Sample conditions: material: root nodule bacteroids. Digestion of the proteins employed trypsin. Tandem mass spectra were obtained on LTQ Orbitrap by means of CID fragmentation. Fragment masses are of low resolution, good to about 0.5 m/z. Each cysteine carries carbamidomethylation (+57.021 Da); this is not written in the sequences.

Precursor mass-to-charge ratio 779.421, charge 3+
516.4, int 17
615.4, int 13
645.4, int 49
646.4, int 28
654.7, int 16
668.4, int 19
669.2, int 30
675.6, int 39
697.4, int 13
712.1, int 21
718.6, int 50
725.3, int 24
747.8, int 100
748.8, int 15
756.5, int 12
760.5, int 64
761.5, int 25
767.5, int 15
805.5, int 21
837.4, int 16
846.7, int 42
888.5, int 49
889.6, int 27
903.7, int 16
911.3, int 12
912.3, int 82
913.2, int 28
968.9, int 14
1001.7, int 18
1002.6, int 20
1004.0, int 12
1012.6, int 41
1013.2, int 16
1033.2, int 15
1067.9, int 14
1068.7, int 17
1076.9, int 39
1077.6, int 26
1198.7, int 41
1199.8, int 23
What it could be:
#1 AIESITLDRGAAHLKDEIMPR - about even
#2 AIESLTLDRGAAHLKDEIMPR - about even
Leucine and isoleucine cannot be told apart here.
Precursor neutral mass: 2335.241 Da
Ion assignments (best match): 516.4 y4; 615.4 b6; 645.4 y5; 668.4 b13²⁺; 725.3 b14²⁺; 747.8 y13²⁺; 760.5 y6; 761.5 y6 13C; 846.7 b16²⁺; 888.5 y7; 889.6 y7 13C; 911.3 b17²⁺; 912.3 y16²⁺; 968.9 y17²⁺; 1001.7 y8; 1033.2 b19²⁺; 1076.9 y19²⁺; 1198.7 b12; 1199.8 b12 13C